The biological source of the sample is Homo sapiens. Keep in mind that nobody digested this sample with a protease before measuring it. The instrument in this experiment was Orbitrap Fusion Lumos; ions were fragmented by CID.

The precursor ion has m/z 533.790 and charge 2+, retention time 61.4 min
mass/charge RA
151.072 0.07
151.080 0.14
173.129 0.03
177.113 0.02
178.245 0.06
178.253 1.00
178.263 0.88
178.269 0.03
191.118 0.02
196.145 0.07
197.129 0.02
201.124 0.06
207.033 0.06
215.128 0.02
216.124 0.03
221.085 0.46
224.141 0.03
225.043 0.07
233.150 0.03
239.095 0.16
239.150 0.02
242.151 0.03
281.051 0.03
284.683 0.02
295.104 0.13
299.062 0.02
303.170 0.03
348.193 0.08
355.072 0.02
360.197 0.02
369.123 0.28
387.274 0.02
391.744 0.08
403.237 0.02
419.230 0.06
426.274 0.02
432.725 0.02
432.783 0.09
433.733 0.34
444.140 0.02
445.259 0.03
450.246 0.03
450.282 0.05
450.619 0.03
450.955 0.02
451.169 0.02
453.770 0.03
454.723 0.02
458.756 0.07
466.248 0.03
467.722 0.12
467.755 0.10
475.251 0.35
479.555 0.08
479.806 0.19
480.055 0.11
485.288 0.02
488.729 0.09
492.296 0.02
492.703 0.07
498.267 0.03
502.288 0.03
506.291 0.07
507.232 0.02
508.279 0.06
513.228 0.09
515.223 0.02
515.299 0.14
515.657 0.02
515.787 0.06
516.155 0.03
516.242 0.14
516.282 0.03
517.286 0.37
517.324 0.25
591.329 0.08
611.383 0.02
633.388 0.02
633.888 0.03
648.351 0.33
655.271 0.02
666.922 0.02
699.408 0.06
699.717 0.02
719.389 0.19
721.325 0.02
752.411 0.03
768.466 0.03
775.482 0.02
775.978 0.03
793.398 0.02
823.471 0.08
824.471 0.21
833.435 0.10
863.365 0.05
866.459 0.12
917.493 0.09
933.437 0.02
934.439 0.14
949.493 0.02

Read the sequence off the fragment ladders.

Taking the precursor at m/z 533.790 with its charge of 2+, we get a neutral mass of 1065.565 Da.

Starting from water plus a proton (19.018), the y series reads from the C-terminus:
y(n) 387.274: +368.256 = residues not identified by this step
y(n) 591.329: +204.055 = a gap, perhaps C + T, or G + M(+15.99)
y(n) 648.351: +57.022 = G
y(n) 719.389: +71.038 = A
y(n) 866.459: +147.070 = F
Going from the last y ion to the whole peptide (MH+): 200.11 = a gap, perhaps L/I + S, or T + V

b ions read from the N-terminal end; the starting point is a proton (1.007):
b2 201.124: +200.117 = a gap, perhaps L/I + S, or T + V
b3 348.193: +147.069 = F
b4 419.230: +71.037 = A
b(n) 793.398: +374.168 = residues not identified by this step
b(n) 949.493: +156.095 = R
Delta (MH+ - H2O - last b): 99.07 = V

From b 793.398, y 387.274 and the neutral mass: 113.09 = L/I

Combined: {200.117}FAG{204.055}LRV. These steps give only the mass of each gap. Each L may be isoleucine.

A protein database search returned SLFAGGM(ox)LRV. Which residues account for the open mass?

200.117: SL, 200.116 by calculation
204.055: GM(ox), 204.057 by calculation
The whole peptide comes to 1065.564 Da, against 1065.565 measured.

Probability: 0.99
Assignments: 387.27 y3; 591.33 y5; 648.35 y6; 719.39 y7; 360.20 y7++; 866.46 y8; 433.73 y8++; 201.12 b2; 348.19 b3; 419.23 b4; 793.40 b8; 949.49 b9; 475.25 b9++; 517.29 y4-NH3; 466.25 b9-H2O++; 173.13 a2